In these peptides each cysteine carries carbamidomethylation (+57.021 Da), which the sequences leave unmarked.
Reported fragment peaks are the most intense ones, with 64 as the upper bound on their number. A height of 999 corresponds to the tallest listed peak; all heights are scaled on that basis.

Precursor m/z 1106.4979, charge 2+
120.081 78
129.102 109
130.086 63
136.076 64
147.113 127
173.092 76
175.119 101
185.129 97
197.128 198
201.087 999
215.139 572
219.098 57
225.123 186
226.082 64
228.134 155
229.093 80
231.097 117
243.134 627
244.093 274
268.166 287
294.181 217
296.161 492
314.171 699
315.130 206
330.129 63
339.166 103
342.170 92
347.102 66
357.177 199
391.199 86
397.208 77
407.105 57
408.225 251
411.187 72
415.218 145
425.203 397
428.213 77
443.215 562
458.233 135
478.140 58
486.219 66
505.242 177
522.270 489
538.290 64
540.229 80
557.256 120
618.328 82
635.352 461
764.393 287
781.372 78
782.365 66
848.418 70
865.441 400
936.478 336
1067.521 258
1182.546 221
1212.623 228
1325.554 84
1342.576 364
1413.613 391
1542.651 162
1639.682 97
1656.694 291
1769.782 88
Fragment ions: 147.113 (y1), 294.181 (y2), 408.225 (y3), 522.270 (y4), 635.352 (y5), 764.393 (y6), 865.441 (y7), 936.478 (y8), 1067.521 (y9), 1182.546 (y10), 1342.576 (y11), 1413.613 (y12), 1542.651 (y13), 1656.694 (y14), 1769.782 (y15), 243.134 (b2), 314.171 (b3), 443.215 (b4), 129.102 (y1-H2O), 130.086 (y1-NH3), 391.199 (y3-NH3), 505.242 (y4-NH3), 618.328 (y5-NH3), 848.418 (y7-NH3), 1325.554 (y11-NH3), 1639.682 (y14-NH3), 225.123 (b2-H2O), 296.161 (b3-H2O), 425.203 (b4-H2O), 538.290 (b5-H2O), 781.372 (b7-H2O), 215.139 (a2), 415.218 (a4), 173.092 (internal AT), 185.129 (internal LA), 201.087 (internal AE), 226.082 (internal NE-H2O), 228.134 (internal IN), 229.093 (internal NN), 231.097 (internal TE), 244.093 (internal NE), 315.130 (internal NEA), 339.166 (internal EIN-H2O), 347.102 (internal ACD), 357.177 (internal EIN), 407.105 (internal CDM), 428.213 (internal AEIN), 478.140 (internal ACDM), 486.219 (internal EINE), 120.081 (F immonium)
Best match: ELAEINEACDMATELNNFK (secure)
Modified residues: only the fixed ones
Molecular formula: C92H146N24O35S2
Monoisotopic mass: 2210.9824 Da
Cleavages seen: 17 of 18
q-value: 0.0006
Observed mass: 2210.981 Da
Order not fixed by the main ion series: E1-L2

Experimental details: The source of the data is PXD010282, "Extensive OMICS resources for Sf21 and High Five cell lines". Species listed for the study: Spodoptera frugiperda and Trichoplusia ni. Conditions of this sample: strain: Sf21; material: cells; extract: tryptic peptides, high pH reversed-phase prefractionated; method: MaxQuant Andromeda peak list, HCD FTMS. Proteolysis: trypsin. Charge deconvolution was applied to those fragments whose charge was readable.